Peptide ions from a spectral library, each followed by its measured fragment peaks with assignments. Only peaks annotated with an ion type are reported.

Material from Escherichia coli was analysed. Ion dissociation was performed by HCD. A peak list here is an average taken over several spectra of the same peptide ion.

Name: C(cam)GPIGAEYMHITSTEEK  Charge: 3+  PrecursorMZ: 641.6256
127.087; 318 internal GP-CO
129.066; 283 internal GA
129.102; 999 y1-H2O
130.087; 672 y1-NH3
133.043; 448 a1
136.076; 406 imm(Y)
147.113; 982 y1
155.082; 330 internal GP
190.065; 393 a2
218.060; 591 b2
258.109; 280 internal GAE
258.146; 577 y2-H2O
276.156; 496 y2
315.112; 814 b3
593.277; 291 y5
694.326; 975 y6
748.341; 925 y13^2
807.410; 676 y7
944.467; 644 y8
1075.503; 339 y9
ID confidence: 99%